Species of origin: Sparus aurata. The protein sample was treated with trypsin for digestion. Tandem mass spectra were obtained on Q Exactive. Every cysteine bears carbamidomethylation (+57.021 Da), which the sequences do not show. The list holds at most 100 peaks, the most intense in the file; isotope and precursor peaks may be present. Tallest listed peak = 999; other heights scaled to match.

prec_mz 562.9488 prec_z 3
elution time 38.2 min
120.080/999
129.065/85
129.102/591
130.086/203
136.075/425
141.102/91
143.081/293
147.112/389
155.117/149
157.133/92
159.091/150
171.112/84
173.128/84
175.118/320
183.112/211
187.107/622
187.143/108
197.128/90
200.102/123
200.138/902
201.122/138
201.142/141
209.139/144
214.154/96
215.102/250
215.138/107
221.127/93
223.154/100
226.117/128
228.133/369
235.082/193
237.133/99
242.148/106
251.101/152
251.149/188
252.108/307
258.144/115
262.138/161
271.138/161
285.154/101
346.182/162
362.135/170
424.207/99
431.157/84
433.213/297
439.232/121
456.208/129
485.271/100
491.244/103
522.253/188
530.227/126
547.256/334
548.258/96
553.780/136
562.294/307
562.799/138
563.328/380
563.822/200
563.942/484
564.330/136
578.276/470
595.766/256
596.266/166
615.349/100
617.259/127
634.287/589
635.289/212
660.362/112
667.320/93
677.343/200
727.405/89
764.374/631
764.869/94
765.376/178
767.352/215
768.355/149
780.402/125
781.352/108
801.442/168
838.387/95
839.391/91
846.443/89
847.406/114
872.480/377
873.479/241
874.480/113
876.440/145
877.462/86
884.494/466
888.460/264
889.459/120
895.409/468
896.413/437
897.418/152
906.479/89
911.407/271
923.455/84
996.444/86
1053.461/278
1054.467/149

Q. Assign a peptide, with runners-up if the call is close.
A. AAQILHGGGTFSNSGNR (0.99)

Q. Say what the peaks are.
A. y1 (175.118); y3 (346.182); y4 (433.213); y5 (547.256); y6 (634.287); y7 (781.352); y10 (996.444); y11 (1053.461); y12^2 (595.766); b2 (143.081); b3 (271.138); b10 (906.479); y5-NH3 (530.227); y6-NH3 (617.259); b10-H2O (888.460); int(HGG) (252.108); immonium F (120.080); y5 M+1 (548.258); y12^2 M+1 (596.266); y6 M+1 (635.289); b10-H2O M+1 (889.459); y11 M+1 (1054.467)